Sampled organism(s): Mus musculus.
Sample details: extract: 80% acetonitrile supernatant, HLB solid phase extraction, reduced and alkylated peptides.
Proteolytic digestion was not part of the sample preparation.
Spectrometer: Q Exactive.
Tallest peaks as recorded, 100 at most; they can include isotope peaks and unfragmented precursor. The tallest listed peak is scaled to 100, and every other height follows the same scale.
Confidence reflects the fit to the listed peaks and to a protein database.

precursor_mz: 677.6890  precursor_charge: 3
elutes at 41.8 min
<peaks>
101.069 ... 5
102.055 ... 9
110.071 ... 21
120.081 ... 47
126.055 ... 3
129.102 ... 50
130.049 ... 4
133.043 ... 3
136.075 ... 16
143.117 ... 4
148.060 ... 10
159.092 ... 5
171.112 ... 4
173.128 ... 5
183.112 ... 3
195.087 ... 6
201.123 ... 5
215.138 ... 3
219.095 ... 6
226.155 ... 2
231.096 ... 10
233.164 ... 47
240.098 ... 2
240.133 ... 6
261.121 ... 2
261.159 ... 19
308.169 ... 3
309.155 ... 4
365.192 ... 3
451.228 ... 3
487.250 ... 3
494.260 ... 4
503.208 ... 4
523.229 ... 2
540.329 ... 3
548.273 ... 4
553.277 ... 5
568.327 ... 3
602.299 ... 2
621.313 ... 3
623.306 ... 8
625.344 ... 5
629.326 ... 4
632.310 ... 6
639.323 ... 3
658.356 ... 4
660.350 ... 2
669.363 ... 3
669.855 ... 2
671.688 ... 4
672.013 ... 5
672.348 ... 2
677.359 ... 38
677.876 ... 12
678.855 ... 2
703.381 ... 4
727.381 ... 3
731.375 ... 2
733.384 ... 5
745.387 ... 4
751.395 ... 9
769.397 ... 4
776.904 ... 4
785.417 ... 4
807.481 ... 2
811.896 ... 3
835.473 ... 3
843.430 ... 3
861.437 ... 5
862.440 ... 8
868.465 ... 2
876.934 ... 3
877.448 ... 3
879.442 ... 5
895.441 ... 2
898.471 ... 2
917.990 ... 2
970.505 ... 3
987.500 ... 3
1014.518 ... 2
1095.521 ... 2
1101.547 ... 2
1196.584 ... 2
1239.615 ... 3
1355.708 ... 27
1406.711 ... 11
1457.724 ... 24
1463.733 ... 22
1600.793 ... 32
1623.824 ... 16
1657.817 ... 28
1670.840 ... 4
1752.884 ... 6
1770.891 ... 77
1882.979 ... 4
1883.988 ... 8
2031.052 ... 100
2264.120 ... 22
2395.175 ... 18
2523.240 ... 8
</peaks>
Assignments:
148.060 y(1)
219.095 y(2)
494.260 y(4)
623.306 y(5)
751.395 y(6)
879.442 y(7)
1095.521 y(9)
548.273 y(9) 2+
1196.584 y(10)
1406.711 y(12)
1463.733 y(13)
1600.793 y(14)
1657.817 y(15)
553.277 y(15) 3+
1770.891 y(16)
261.159 b(2)
568.327 b(5)
625.344 b(6)
835.473 b(8)
769.397 b(14) 2+
1883.988 b(17)
130.049 y(1)-H2O
733.384 y(6)-H2O
861.437 y(7)-H2O
862.440 y(7)-NH3
1752.884 y(16)-H2O
876.934 y(16)-H2O 2+
877.448 y(16)-NH3 2+
632.310 b(12)-NH3 2+
898.471 b(16)-NH3 2+
233.164 a(2)
540.329 a(5)
807.481 a(8)
671.688 parent-H2O 3+
672.013 parent-NH3 3+
2031.052 parent
143.117 internal LG-CO
171.112 internal LG
195.087 internal GH
215.138 internal LT
308.169 internal LGH
365.192 internal LGHG
102.055 imm. E
110.071 imm. H
120.081 imm. F
672.348 parent-NH3 3+ iso1
Best candidate: FILGHGPLTSEQKEKFAE, probability 99%
PTMs: none
Calculated monoisotopic mass: 2030.0473 Da
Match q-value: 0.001
Source protein: Odorant-binding protein 1a (Obp1a, Q9D3H2)
Species: Mus musculus
Order taken from the database: F1-I2, P7-L8, S10-E11, K15-F16